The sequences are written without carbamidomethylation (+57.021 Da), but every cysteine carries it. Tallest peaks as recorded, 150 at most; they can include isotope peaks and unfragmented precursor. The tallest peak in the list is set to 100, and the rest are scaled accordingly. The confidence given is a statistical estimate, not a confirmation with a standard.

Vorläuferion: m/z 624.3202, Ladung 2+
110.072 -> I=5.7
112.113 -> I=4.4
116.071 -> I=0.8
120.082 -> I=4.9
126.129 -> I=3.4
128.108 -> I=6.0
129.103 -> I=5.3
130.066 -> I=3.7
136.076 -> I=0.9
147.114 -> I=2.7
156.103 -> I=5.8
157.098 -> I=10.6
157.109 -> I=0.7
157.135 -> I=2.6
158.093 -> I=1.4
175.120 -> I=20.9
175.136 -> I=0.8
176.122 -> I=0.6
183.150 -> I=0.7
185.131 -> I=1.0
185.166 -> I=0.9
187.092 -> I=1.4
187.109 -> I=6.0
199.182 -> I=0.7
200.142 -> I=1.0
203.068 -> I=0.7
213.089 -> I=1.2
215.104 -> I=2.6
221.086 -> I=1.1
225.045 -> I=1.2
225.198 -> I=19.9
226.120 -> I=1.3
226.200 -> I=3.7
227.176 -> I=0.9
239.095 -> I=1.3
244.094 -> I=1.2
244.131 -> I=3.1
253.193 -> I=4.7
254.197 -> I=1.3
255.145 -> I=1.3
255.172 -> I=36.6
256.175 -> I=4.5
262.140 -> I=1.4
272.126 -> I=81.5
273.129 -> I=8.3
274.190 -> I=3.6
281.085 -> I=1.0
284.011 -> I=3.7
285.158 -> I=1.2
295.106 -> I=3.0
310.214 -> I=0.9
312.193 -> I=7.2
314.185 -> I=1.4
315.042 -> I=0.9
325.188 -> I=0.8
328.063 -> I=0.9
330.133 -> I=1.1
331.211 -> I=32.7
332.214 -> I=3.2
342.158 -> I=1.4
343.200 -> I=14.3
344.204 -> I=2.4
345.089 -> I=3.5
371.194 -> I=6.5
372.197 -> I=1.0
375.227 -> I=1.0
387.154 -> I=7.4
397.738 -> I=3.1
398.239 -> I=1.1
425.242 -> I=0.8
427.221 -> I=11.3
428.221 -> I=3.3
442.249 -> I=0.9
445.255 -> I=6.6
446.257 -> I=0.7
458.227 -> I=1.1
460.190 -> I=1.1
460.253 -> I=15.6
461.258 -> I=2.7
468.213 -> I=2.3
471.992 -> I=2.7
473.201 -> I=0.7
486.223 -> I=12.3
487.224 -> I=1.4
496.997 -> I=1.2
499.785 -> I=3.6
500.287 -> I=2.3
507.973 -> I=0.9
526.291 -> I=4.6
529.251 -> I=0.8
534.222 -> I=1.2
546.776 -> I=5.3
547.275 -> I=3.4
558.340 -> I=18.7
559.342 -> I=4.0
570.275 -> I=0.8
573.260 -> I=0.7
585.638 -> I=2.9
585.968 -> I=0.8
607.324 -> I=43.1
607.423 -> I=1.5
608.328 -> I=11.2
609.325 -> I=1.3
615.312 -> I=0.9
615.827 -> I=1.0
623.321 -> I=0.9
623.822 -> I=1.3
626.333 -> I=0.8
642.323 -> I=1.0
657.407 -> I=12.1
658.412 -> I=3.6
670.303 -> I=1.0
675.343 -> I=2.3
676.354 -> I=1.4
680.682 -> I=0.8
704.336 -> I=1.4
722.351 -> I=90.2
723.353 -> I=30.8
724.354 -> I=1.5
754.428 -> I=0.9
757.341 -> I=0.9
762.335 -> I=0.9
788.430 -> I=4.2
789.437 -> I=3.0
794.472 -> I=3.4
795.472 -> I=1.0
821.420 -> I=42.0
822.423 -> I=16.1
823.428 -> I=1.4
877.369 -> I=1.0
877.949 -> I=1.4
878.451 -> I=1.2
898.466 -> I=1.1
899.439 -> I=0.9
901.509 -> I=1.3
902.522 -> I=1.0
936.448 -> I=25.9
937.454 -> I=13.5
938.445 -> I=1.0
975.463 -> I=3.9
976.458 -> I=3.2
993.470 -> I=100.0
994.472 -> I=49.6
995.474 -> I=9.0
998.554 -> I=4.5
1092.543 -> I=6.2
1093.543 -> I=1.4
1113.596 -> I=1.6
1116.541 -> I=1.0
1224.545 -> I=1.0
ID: (ac)-LVGDVDFEGVR - 99%
Formula: C55H86N14O19
Precursor error: +5.2 ppm
Matched intensity: 76%
Cleavages seen: 10 of 10
Protein's organism: Homo sapiens
Residues whose order the peaks leave open: none
Peak annotations: 120.082 (imm(F)) | 128.108 (a1) | 129.103 (internal VG-28) | 156.103 (b1) | 157.098 (internal VG) | 157.109 (y1-18) | 158.093 (y1-17) | 175.120 (y1) | 176.122 (y1+i) | 187.109 (internal DV-28) | 215.104 (internal DV) | 227.176 (a2) | 255.172 (b2) | 256.175 (b2+i) | 272.126 (internal VGD) | 273.129 (internal VGD+i) | 274.190 (y2) | 312.193 (b3) | 314.185 (y3-17) | 330.133 (internal DVD) | 331.211 (y3) | 332.214 (y3+i) | 371.194 (internal VGDV) | 372.197 (internal VGDV+i) | 387.154 (internal GDVD) | 427.221 (b4) | 428.221 (b4+i) | 460.253 (y4) | 461.258 (y4+i) | 526.291 (b5) | 546.776 (y10^2) | 547.275 (y10^2+i) | 607.324 (y5) | 608.328 (y5+i) | 609.325 (y5+2i) | 615.312 (p-18^2) | 704.336 (y6-18) | 722.351 (y6) | 723.353 (y6+i) | 724.354 (y6+2i) | 821.420 (y7) | 822.423 (y7+i) | 823.428 (y7+2i) | 936.448 (y8) | 937.454 (y8+i) | 975.463 (y9-18) | 976.458 (y9-18+i) | 993.470 (y9) | 994.472 (y9+i) | 995.474 (y9+2i) | 1092.543 (y10) | 1093.543 (y10+i)

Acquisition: This sample is of Homo sapiens origin. Enzyme: trypsin. MS2 fragmentation method: HCD.